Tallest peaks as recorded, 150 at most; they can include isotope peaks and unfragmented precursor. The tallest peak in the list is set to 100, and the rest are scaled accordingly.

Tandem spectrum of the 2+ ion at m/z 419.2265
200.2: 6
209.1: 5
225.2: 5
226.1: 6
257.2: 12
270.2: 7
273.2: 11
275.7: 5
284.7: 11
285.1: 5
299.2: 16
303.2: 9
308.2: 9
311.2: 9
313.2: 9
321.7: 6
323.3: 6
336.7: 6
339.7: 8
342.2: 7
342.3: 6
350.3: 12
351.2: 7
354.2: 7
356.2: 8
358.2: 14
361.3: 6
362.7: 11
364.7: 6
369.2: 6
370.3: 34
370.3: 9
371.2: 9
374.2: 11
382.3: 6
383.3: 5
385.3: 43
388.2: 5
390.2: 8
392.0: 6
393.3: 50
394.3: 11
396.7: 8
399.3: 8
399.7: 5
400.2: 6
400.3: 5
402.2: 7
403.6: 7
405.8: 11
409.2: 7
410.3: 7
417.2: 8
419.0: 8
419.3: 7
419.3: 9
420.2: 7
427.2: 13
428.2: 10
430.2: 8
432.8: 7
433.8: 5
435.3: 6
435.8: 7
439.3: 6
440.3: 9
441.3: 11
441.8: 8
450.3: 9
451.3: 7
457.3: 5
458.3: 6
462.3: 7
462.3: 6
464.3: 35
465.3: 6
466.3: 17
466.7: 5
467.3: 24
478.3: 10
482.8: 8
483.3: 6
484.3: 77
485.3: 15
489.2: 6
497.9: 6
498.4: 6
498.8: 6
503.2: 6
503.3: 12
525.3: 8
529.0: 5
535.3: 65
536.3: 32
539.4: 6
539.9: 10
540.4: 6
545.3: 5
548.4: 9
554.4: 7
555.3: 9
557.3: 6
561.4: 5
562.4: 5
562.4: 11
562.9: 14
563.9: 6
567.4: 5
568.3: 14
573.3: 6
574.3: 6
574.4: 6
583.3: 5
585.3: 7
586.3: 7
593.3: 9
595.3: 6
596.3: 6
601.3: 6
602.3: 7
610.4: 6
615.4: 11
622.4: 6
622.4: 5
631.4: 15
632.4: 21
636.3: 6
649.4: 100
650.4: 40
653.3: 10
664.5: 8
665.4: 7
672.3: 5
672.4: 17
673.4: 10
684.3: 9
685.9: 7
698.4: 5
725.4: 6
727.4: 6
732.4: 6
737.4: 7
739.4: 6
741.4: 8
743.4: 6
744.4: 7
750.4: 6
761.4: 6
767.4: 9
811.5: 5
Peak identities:
| m/z | ion |
|---|---|
| 285.1 | b3-H2O |
| 303.2 | b3 |
| 356.2 | b4-H2O |
| 374.2 | b4 |
| 393.3 | y3 |
| 394.3 | y3 M+1 |
| 427.2 | b5-H2O |
| 464.3 | y4 |
| 465.3 | y4 M+1 |
| 535.3 | y5 |
| 555.3 | b6-H2O |
| 573.3 | b6 |
| 632.4 | y6-NH3 |
| 649.4 | y6 |
| 650.4 | y6 M+1 |
| 672.4 | b7 |
| 732.4 | y7-H2O |
| 750.4 | y7 |
Shortlist: {"STNAAKVF": "99%"}
Modifications: none; Calculated mass: 836.4392 Da; Mass error: -0.9 ppm; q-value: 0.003; Source protein: Dihydropyrimidinase-related protein 2 (DPYSL2, Q16555); Precursor neutral mass: 836.438 Da; Termini: one end was not made by the enzyme; Order not shown by the fragments: none

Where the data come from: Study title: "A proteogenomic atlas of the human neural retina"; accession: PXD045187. Biological source: Homo sapiens. Experimental condition: material: neural retina; clinical group: healthy (no visual impairment). Proteolytic enzyme: chymotrypsin. Mass spectrometer used: timsTOF Pro 2. Fragment m/z values are accurate only to about 0.5.